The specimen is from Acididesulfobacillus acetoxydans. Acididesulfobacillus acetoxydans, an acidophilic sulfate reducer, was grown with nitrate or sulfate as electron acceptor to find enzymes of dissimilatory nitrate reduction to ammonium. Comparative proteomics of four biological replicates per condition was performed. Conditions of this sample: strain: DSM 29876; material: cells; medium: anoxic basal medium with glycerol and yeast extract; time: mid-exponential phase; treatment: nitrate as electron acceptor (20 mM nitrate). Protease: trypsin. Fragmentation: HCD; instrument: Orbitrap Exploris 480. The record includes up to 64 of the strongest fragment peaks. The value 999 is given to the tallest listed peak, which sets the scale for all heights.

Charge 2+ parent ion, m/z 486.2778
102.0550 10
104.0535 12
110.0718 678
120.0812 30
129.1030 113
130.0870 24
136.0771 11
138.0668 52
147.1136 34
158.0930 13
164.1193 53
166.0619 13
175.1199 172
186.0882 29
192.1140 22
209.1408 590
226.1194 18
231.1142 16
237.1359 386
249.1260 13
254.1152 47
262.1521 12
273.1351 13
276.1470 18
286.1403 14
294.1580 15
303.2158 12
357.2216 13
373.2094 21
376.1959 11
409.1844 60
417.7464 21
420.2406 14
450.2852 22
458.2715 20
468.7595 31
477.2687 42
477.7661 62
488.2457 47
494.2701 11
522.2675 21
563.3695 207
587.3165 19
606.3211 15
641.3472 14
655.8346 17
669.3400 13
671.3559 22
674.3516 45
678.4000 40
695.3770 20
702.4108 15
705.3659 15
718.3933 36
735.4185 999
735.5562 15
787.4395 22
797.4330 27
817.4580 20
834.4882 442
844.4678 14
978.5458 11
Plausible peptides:
* HVGDIFKR | very high, 99%
Modified residues: none
Formula: C44H70N14O11
Monoisotopic mass: 970.5348 Da
Ions assigned: 735.42 [y6] | 110.07 [imm H] | 209.14 [a2] | 834.49 [y7] | 237.14 [b2] | 563.37 [y4] | 175.12 [y1] | 477.77 [parent-NH3 2+] | 409.18 [b4] | 477.27 [parent-H2O 2+] | 678.40 [y5] | 718.39 [y6-NH3] | 120.08 [imm F] | 797.43 [b7] | 450.29 [y3] | 417.75 [y7 2+] | 522.27 [b5] | 817.46 [y7-NH3] | 276.15 [b3-H2O] | 294.16 [b3] | 286.14 [int. GDI] | 641.35 [a6] | 158.09 [y1-NH3] | 669.34 [b6] | 303.22 [y2]